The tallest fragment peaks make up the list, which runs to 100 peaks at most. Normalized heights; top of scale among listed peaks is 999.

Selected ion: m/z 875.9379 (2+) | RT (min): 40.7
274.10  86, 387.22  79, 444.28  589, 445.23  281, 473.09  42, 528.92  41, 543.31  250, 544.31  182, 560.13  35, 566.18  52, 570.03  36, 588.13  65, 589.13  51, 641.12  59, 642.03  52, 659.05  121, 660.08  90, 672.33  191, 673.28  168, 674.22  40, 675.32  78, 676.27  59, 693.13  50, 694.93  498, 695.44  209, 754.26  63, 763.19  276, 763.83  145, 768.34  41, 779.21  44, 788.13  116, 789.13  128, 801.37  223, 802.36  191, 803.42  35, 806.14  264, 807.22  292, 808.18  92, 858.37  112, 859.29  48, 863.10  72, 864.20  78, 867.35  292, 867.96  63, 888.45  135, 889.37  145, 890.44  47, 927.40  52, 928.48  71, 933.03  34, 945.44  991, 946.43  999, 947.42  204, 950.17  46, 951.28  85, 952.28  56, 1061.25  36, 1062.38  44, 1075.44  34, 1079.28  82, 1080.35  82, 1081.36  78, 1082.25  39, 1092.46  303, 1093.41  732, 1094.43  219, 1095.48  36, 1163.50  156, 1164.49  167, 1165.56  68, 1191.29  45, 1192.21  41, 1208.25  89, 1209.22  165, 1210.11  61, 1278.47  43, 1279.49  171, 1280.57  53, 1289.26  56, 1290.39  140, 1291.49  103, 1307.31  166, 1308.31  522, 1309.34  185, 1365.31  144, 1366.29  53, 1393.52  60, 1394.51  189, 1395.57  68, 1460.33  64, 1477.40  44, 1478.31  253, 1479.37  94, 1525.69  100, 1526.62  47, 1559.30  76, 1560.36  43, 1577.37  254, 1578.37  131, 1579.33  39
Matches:
- LLMDDAFGSEEVGLVR (0.99)
PTMs: none | Precursor error: +0.3 ppm | Cleavages seen: 12 of 15 | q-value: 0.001 | Protein match: Arginine deiminase (arcA, B0R9X5) | Taxon: Halobacterium salinarum | Neutral mass: 1749.861 Da
Explained peaks: 274.10 = y2; 387.22 = y3; 444.28 = y4; 473.09 = b4; 543.31 = y5; 560.13 = a5; 588.13 = b5; 672.33 = y6; 801.37 = y7; 888.45 = y8; 927.40 = y9-H2O; 928.48 = y9-NH3; 945.44 = y9; 1075.44 = y10-NH3; 1079.28 = b10; 1092.46 = y10; 1163.50 = y11; 1278.47 = y12; 1279.49 = a12; 1393.52 = y13

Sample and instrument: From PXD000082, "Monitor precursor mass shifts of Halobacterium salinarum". The study covers Halobacterium salinarum and Homo sapiens. The study monitors systematic precursor mass shifts in high-resolution LC-MS/MS proteomics data, using tryptic digests of Halobacterium salinarum NRC-1 lysates, including a gas vesicle-depleted lysate, and human lung adenocarcinoma cell line lysates. This run is a gas vesicle-depleted lysate of H. salinarum NRC-1. enzyme=trypsin. These are CID spectra acquired on LTQ Orbitrap. MS2 resolution: low (0.5 m/z tolerance).